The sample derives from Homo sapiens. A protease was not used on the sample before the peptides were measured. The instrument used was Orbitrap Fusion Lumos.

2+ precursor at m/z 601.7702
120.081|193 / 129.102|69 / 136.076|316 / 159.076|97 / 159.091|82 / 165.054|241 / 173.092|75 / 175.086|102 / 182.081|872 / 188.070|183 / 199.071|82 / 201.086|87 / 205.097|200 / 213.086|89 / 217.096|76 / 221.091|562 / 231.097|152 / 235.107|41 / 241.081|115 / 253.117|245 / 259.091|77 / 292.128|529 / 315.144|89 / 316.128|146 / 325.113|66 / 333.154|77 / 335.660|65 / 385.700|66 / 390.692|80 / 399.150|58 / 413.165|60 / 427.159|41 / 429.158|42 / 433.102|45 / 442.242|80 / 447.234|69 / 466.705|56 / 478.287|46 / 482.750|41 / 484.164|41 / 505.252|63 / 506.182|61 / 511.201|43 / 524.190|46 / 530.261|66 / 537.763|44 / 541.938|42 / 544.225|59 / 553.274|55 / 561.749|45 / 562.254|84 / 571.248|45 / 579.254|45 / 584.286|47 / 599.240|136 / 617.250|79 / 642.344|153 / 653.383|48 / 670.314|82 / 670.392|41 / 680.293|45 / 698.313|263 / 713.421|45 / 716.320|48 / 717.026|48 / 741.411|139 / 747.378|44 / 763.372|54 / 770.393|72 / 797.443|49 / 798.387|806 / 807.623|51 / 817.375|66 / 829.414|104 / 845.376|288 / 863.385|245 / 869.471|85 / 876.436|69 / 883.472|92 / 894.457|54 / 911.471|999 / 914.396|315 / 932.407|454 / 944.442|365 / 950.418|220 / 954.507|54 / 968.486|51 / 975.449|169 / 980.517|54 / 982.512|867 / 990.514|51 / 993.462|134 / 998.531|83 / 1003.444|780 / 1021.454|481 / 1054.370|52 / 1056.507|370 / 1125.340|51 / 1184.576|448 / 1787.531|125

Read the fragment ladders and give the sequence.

Precursor at m/z 601.7702 and 2+, hence neutral mass 1201.526 Da.

y series, read from the C-terminus, beginning at water plus a proton (19.018):
y1 182.081: +163.063 = Y
y2 253.117: +71.036 = A
y 829.414: +576.297 = a gap of unknown composition
y 944.442: +115.028 = D
Intact peptide (MH+) less the final y ion: 258.09 = a mass that would fit E + E

b ions read from the N-terminal end; the starting point is a proton (1.007):
b2 259.091: +258.084 = a mass that would fit E + E
b 617.250: +358.159 = a gap of unknown composition
b 716.320: +99.070 = V
b 863.385: +147.065 = F
b 950.418: +87.033 = S
b 1021.454: +71.036 = A
Taking water and the last b ion from MH+ leaves 163.07 = Y

Across the two ladders, b 617.250 to the complement of y 829.414: 243.12 = a gap that fits D + K, or R + S (order open)

These singly charged ions give only part of the sequence: <gap 258.084>D<gap 243.12>VFSAY.

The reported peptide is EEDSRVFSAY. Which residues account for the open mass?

- EE: calculated 258.085, observed 258.084
- SR: calculated 243.133, observed 243.12
Peptide mass: 1201.525 Da (calculated).

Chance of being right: 99%
Matched peaks: {"120.081": "immonium F", "136.076": "immonium Y", "182.081": "y1+", "231.097": "a2+", "235.107": "y2-H2O+", "241.081": "b2-H2O+", "253.117": "y2+", "259.091": "b2+", "466.705": "b8-H2O++", "599.240": "b5-H2O+", "617.250": "b5+", "698.313": "b6-H2O+", "716.320": "b6+", "829.414": "y7+", "845.376": "b7-H2O+", "863.385": "b7+", "932.407": "b8-H2O+", "944.442": "y8+", "950.418": "b8+", "993.462": "a9+", "1003.444": "b9-H2O+", "1021.454": "b9+"}